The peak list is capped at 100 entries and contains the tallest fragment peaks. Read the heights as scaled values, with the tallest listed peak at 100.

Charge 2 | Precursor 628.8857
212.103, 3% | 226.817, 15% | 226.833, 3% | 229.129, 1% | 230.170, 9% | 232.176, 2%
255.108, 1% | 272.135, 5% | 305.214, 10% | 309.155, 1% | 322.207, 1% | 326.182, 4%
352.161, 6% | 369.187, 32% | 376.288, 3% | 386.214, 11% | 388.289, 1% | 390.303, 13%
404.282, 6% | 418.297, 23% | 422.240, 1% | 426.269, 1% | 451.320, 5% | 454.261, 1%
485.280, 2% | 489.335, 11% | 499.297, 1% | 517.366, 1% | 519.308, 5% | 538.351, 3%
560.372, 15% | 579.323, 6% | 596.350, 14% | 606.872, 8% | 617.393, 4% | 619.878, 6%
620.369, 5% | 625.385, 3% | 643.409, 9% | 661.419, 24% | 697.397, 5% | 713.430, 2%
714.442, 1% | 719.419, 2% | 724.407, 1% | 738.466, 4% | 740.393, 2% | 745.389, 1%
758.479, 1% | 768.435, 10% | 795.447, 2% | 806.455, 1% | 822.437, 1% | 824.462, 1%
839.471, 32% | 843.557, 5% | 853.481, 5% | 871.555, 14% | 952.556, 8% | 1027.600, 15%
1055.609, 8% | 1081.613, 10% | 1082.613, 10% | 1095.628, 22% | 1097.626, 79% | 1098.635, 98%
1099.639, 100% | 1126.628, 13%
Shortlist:
  [TMTpro]-IAATPLPNR: confident, 99%
PTMs: a TMTpro tag on the N-terminus; Elemental formula: C50[13C]7H98N14[15N]2O15; Bonds covered: 6 of 8; From protein: Lipoprotein (Bd3489, Q6MHQ1); Species: Bdellovibrio bacteriovorus; Order not shown by the fragments: P7-R9
Explained peaks: y2-NH3 (272.135), whole tag (305.214), y3-NH3 (369.187), y3 (386.214), a1 (390.303), b1 (418.297), int PLPN (422.240), b2 (489.335), y4 (499.297), b3 (560.372), y5-NH3 (579.323), y5 (596.350), p-H2O^2 (619.878), p-NH3^2 (620.369), b4-H2O (643.409), b4 (661.419), y6 (697.397), b5 (758.479), y7 (768.435), y8-NH3 (822.437), y8 (839.471), a6 (843.557), b6 (871.555)

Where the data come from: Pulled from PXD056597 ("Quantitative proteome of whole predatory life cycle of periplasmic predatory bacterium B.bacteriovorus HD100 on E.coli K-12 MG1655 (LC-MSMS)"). Sample from Bdellovibrio bacteriovorus HD100. Recorded for this sample: strain: HD100 and K-12 MG1655; material: cell pellet; genotype: wild type; medium: Ca/HEPES buffer. enzyme=trypsin. These spectra were measured on Orbitrap Fusion Lumos.